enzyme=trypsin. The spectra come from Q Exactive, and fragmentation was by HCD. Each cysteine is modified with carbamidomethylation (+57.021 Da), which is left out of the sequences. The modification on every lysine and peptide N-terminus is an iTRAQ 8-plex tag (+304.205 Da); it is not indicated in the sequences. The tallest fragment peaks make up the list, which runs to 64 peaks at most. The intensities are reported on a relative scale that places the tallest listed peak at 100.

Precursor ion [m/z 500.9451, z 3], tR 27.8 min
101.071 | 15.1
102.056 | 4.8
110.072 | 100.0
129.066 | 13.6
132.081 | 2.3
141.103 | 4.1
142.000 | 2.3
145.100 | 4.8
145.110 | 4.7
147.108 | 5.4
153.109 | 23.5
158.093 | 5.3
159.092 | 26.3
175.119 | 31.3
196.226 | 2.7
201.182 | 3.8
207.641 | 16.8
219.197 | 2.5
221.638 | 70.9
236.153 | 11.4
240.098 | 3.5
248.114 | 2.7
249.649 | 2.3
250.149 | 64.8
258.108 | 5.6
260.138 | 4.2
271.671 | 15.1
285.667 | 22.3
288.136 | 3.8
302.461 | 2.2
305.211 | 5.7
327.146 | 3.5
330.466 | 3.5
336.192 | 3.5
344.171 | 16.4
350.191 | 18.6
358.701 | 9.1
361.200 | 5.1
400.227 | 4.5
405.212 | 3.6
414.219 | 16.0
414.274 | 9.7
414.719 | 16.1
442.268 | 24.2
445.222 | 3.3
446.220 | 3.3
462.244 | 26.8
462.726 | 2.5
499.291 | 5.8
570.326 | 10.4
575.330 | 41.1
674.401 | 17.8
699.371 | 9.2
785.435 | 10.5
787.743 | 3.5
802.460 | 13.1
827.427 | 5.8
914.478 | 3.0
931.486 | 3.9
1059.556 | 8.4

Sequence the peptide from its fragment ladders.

The precursor's neutral mass is 1499.813 Da, given m/z 500.9451 and charge 3+.

Starting from water plus a proton (19.018), the y series reads from the C-terminus:
y1 175.119: +156.101 = R
y2 361.200: +186.081 = W
y3 462.244: +101.044 = T
y4 575.330: +113.086 = L/I
y5 674.401: +99.071 = V
y6 802.460: +128.059 = Q
y7 931.486: +129.026 = E
y(n) 1059.556: +128.070 = possibly Q, or A + G (order not shown)
What remains between the final y ion and the whole peptide (MH+)? 441.26 = H with the terminal +304.21

Series: b; read from: N-terminus; start: a proton (1.007):
b1 442.268: +441.261 = H with the terminal +304.21
b2 499.291: +57.023 = G
b3 570.326: +71.035 = A
b4 699.371: +129.045 = E
b5 827.427: +128.056 = Q

The peptide assignment is HGAEQVLTWR, for which the calculated mass is 1499.815 Da. These steps cannot tell L from I.

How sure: very strong
Peak annotations:
101.07  immonium Q
102.06  immonium E
110.07  immonium H
129.07  internal GA
158.09  y1-NH3
159.09  immonium W
175.12  y1
221.64  b1++
240.10  internal EQ-H2O
250.15  b2++
258.11  internal EQ
260.14  internal TW-CO
285.67  b3++
288.14  internal TW
305.21  tag ion
344.17  y2-NH3
350.19  b4++
361.20  y2
405.21  b5-H2O++
414.22  b5++
414.27  a1
414.72  b5++ iso1
442.27  b1
445.22  y3-NH3
462.24  y3
499.29  b2
570.33  b3
575.33  y4
674.40  y5
699.37  b4
785.44  y6-NH3
802.46  y6
827.43  b5
914.48  y7-NH3
931.49  y7
1059.56  y9